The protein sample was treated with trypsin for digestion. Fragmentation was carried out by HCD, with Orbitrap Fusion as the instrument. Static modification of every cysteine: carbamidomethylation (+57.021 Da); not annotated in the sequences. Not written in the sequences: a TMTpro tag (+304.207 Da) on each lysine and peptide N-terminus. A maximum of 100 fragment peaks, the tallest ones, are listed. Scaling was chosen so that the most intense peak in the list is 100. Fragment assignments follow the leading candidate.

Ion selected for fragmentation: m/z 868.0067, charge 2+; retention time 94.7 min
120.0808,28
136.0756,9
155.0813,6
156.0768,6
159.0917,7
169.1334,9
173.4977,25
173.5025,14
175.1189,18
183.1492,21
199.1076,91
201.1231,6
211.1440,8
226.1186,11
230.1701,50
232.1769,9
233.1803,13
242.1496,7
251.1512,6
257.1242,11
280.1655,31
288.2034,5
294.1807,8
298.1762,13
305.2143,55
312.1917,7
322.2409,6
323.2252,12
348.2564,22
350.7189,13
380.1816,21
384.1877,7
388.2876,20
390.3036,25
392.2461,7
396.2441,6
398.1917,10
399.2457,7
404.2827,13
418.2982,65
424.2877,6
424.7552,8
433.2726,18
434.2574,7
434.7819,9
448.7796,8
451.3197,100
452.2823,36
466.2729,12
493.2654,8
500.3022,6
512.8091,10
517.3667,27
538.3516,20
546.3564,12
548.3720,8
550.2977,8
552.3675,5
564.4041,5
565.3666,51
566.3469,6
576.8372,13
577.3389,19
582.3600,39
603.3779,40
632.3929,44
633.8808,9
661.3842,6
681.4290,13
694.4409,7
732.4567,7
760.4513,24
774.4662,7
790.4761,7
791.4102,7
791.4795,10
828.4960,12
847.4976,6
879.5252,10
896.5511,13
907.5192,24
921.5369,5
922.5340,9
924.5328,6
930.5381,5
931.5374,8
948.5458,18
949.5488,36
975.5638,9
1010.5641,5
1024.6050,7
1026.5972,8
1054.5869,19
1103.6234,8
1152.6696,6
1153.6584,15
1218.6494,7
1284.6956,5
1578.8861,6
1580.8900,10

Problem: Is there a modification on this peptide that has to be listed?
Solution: No, nothing to report.

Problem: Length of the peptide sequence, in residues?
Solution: The peptide has 9 residues.

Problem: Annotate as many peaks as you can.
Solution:
451.3197  y1 +K
582.3600  y2 +M
681.4290  y3 +V
828.4960  y4 +F
975.5638  y5 +F
1103.6234  y6 +Q
1218.6494  y7 +D
418.2982  b1 +L
517.3667  b2 +V
632.3929  b3 +D
760.4513  b4 +Q
907.5192  b5 +F
1054.5869  b6 +F
1153.6584  b7 +V
1284.6956  b8 +M
390.3036  a1
732.4567  a4
879.5252  a5
1026.5972  a6
120.0808  immonium F
305.2143  tag ion

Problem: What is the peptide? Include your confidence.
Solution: LVDQFFVMK
Posterior probability: 99%
Other candidates: n/a